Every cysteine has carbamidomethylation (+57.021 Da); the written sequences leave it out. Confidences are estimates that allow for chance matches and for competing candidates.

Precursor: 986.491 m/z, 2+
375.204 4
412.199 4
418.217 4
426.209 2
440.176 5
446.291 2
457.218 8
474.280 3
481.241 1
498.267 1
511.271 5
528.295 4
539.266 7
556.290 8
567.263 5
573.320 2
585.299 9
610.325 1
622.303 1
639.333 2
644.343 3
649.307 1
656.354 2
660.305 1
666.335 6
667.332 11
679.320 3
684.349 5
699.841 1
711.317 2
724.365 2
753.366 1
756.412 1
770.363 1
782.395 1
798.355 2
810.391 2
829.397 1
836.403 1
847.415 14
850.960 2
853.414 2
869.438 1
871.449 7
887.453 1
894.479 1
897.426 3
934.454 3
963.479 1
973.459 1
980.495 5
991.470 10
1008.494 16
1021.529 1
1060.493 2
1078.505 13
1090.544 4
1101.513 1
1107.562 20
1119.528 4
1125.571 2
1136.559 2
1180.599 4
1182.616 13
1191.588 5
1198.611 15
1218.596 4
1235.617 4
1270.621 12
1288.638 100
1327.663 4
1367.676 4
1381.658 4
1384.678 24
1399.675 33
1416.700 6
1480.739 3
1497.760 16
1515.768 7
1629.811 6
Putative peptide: WGVNVQPLSGSPANFHVY
Confidence in the match: firm, 99%
Modified residues: none
Chemical formula: C92H130N24O25
Calculated monoisotopic mass: 1970.9639 Da
Explained intensity: 58%
Backbone bonds with an ion: 10 of 17
Peptide ends: one end was not made by the enzyme
Peak identities: b4 at 457.22, a5 at 528.30, b5-NH3 at 539.27, b5 at 556.29, a6 at 656.35, b6-H2O at 666.34, y5 at 679.32, b6 at 684.35, y13-H2O++ at 699.84, y7 at 847.42, y8 at 934.45, y9-H2O at 973.46, y9 at 991.47, y10-H2O at 1060.49, y10 at 1078.51, b11-H2O at 1107.56, b11 at 1125.57, y11 at 1191.59, y12-H2O at 1270.62, y12 at 1288.64, y13-NH3 at 1399.68, y13 at 1416.70, y14-H2O at 1497.76, y14 at 1515.77, y15 at 1629.81

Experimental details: The sample comes from Arabidopsis thaliana. Experimental condition: strain: Col-0; time: 2.5 weeks growth; medium: soil, 16 hour photoperiod. The enzyme used for digestion was trypsin. Acquired on Q Exactive.